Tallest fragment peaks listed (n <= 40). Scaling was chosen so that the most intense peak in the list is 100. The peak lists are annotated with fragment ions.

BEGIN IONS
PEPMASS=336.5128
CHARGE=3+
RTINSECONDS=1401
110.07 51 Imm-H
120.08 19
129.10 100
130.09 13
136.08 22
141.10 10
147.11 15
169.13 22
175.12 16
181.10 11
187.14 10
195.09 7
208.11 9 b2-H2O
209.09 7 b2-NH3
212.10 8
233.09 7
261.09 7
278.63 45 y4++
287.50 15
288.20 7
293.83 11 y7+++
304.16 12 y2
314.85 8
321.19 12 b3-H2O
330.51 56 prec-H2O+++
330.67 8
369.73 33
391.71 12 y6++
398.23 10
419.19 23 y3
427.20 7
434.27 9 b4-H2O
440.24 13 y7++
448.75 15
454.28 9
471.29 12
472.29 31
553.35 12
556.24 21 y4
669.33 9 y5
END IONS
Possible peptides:
1. QPLLHDRE (prob. 0.99)
Mods: none
Explained intensity: 40%
Bonds covered: 6 of 7
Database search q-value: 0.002
Protein: Lysosomal membrane ascorbate-dependent ferrireductase CYB561A3 (LOC100764433, G3II71)
Residues: 235-242
Protein's organism: Cricetulus griseus
Order taken from the database: R7-E8

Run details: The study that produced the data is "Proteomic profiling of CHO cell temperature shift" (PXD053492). The origin of the sample is Cricetulus griseus. Digested with trypsin. MS/MS on Orbitrap Eclipse, fragmentation by HCD.